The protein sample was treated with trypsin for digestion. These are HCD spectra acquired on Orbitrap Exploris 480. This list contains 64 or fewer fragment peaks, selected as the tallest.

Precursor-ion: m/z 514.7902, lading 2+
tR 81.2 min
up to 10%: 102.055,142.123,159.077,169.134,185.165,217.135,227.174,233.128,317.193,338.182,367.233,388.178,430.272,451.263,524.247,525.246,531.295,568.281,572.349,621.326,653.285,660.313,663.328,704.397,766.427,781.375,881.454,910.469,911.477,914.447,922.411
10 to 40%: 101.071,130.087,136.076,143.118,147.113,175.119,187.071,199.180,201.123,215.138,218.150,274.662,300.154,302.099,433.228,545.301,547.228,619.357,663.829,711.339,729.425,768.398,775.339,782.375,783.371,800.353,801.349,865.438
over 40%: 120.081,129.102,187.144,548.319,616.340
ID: EGLIADIAAR, 50%; else EGLLADIAAR, 50%
The I/L forms fit the peaks equally well.
Neutral mass: 1027.566 Da
Fragment annotation for the leading candidate: 175.119 y1 +R, 317.193 y3 +AA, 430.272 y4 +I, 545.301 y5 +D, 616.340 y6 +A, 729.425 y7 +I, 187.071 b2 +EG, 300.154 b3 +L, 102.055 a1, 159.077 a2